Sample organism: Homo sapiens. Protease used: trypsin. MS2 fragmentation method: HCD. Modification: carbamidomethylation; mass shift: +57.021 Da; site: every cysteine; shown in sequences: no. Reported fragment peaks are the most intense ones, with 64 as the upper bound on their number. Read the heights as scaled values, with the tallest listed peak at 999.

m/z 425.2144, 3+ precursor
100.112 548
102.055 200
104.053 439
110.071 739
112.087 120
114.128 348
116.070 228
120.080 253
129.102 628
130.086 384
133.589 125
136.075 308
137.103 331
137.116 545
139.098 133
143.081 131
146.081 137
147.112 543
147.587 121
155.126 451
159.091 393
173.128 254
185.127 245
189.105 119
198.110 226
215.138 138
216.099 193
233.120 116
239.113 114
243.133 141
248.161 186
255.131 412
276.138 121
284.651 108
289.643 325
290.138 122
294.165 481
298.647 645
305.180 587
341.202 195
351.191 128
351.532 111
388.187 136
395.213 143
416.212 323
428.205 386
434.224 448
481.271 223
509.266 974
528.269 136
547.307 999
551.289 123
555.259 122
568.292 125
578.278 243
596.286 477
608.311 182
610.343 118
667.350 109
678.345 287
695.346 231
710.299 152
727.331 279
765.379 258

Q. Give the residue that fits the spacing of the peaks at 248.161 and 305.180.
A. The spacing comes out at 57.019. That corresponds to glycine (G), residue mass 57.021.

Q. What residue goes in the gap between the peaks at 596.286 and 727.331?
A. Gap of 131.045 observed, consistent with residue mass 131.040 for methionine (M).

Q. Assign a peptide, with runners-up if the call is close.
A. RHTNSMLEGTK
Probability correct: 0.99
Alternatives: none in contention

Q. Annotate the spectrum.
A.
mz,ion
147.112,y1
248.161,y2
305.180,y3
434.224,y4
547.307,y5
678.345,y6
765.379,y7
294.165,b2
147.587,b2++
395.213,b3
198.110,b3++
255.131,b4++
596.286,b5
298.647,b5++
727.331,b6
129.102,y1-H2O
130.086,y1-NH3
116.070,y2-NH3++
416.212,y4-H2O
189.105,b3-H2O++
578.278,b5-H2O
289.643,b5-H2O++
290.138,b5-NH3++
710.299,b6-NH3
555.259,b10-H2O++
568.292,a5
215.138,int LE-CO
216.099,int TN
239.113,int HT
243.133,int LE
102.055,immonium E
104.053,immonium M
110.071,immonium H
112.087,immonium R-NH3

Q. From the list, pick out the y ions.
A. y1, y2, y3, y4, y5, y6 and y7.

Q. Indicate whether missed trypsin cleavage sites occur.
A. The chain stayed uncut after R1, which makes 1.